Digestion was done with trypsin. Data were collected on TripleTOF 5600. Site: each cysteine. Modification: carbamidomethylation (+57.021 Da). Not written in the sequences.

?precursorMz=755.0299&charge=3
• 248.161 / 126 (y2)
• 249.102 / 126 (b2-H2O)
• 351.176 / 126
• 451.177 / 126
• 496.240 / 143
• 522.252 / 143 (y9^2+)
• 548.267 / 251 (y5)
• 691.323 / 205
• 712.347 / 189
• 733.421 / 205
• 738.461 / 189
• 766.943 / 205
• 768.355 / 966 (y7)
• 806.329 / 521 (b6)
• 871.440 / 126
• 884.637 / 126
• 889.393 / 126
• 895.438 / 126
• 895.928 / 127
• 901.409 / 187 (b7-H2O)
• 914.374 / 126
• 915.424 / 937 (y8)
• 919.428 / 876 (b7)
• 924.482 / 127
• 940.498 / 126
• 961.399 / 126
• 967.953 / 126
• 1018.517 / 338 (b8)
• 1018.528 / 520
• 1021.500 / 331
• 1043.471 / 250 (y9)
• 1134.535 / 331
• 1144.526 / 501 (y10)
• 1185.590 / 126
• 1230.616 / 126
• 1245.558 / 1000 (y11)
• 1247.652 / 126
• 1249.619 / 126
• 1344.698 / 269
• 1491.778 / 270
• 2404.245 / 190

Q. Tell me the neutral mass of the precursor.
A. 2262.068 Da, the result of (m/z minus 1.00728) times 3.

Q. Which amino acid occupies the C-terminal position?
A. K = lysine.

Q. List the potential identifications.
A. EHPQWQIVTTQFGYNDATK
Posterior probability: 90%

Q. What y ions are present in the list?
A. y2, y5, y7, y8, y9, y10 and y11.

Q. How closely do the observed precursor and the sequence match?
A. Using the theoretical m/z of 755.0308, one obtains an error of -1.2 ppm.

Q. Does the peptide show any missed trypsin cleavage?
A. No missed sites.